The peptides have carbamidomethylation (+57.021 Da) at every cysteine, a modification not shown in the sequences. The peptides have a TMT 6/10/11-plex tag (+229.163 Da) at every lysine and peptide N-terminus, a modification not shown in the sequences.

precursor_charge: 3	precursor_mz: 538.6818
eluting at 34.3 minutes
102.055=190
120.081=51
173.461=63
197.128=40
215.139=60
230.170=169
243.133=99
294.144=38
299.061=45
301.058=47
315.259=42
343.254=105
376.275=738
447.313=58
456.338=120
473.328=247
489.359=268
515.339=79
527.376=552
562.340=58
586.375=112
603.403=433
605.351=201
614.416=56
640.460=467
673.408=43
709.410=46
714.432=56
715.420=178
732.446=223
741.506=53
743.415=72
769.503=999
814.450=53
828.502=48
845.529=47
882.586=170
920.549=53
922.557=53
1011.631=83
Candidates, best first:
* ILAIELENLK - 99%
Elemental formula: C69[13C]8H134N14[15N]2O20
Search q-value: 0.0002
Organism: Homo sapiens
Measured neutral mass: 1613.024 Da
Residues whose order the peaks leave open: none
Peaks accounted for:
| m/z | ion |
|---|---|
| 376.275 | y1+ |
| 489.359 | y2+ |
| 603.403 | y3+ |
| 732.446 | y4+ |
| 845.529 | y5+ |
| 343.254 | b1+ |
| 456.338 | b2+ |
| 527.376 | b3+ |
| 640.460 | b4+ |
| 769.503 | b5+ |
| 882.586 | b6+ |
| 1011.631 | b7+ |
| 586.375 | y3-NH3+ |
| 714.432 | y4-H2O+ |
| 715.420 | y4-NH3+ |
| 828.502 | y5-NH3+ |
| 315.259 | a1+ |
| 741.506 | a5+ |
| 215.139 | int. IE-CO |
| 243.133 | int. IE |
| 102.055 | imm. E |
| 230.170 | tag ion |

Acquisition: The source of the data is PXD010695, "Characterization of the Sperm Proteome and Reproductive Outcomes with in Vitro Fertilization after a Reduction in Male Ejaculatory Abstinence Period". organism=Homo sapiens. Recorded for this sample: material: sperm from semen; clinical group: normal. Proteolysis was carried out with trypsin. Peptides were fragmented with HCD and the spectra were recorded on Orbitrap Fusion.